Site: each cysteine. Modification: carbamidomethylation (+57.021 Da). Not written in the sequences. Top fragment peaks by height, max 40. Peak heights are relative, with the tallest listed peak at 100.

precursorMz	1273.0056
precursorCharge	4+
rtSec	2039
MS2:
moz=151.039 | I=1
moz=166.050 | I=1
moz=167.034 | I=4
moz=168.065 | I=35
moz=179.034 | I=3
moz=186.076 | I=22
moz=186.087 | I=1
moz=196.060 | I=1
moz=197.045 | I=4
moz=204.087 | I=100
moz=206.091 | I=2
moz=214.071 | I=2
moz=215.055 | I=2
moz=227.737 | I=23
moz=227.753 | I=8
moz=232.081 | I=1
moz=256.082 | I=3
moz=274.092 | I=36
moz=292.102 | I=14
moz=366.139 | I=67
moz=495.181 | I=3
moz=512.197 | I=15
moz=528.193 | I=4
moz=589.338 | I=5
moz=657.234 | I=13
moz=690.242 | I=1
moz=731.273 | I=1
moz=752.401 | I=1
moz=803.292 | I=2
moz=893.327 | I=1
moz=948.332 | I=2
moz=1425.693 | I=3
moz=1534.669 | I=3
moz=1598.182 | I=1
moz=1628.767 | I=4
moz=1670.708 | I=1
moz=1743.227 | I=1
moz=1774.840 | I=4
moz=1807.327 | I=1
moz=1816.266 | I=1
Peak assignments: none made
Top candidate: none found
Measured neutral mass: 5087.993 Da

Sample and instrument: Proteolysis was carried out with trypsin. Fragmentation was done with HCD.